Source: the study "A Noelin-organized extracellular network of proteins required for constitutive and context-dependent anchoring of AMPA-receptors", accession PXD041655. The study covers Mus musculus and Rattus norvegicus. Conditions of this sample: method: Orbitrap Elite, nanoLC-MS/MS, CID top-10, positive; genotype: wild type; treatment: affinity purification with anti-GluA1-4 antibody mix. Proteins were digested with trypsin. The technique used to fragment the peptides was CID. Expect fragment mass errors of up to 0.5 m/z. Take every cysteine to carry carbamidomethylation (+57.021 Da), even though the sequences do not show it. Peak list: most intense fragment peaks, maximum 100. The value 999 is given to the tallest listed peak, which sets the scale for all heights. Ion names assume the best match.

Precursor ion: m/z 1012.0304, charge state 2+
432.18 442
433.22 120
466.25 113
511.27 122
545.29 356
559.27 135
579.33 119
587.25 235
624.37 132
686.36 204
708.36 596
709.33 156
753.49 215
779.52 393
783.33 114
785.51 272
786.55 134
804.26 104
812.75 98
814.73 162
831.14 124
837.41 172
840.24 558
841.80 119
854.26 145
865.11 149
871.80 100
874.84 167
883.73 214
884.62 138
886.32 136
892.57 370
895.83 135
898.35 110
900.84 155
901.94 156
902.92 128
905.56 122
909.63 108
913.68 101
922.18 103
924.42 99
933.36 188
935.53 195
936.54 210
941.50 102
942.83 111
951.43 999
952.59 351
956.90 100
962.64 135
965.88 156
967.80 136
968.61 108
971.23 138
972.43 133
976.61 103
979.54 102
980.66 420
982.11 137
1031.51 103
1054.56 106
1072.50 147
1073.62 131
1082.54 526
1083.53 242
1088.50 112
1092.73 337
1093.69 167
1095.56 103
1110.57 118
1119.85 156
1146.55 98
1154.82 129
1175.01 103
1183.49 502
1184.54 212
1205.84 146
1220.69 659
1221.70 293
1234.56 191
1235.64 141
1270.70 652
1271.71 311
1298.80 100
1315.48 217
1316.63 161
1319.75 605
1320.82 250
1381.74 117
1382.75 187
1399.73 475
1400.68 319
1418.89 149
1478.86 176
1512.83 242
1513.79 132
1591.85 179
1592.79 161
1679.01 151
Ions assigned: 466.25 -> y4, 579.33 -> y5 +I, 779.52 -> y7 +SL, 892.57 -> y8 +I, 1092.73 -> y10 +SI, 1220.69 -> y11 +Q, 1319.75 -> y12 +V, 1418.89 -> y13 +V, 1679.01 -> y15 +PY, 840.24 -> y15++, 883.73 -> y16++ +S, 587.25 -> b5-H2O, 686.36 -> b6-H2O, 785.51 -> b7-H2O, 786.55 -> b7-H2O isotope, 1093.69 -> y10 isotope, 1221.70 -> y11 isotope, 1320.82 -> y12 isotope
Hits:
1) EQSPYVVQSIISLIMGMK - 99%
Modified residues: none | Chemical formula: C90H151N21O27S2 | Monoisotopic mass: 2022.0530 Da | Error: -3.3 ppm | Backbone bonds with an ion: 10 of 17 | From protein: Protein furry homolog (Fry, E9Q8I9) | Position in protein: 258-275 | Observed mass: 2022.046 Da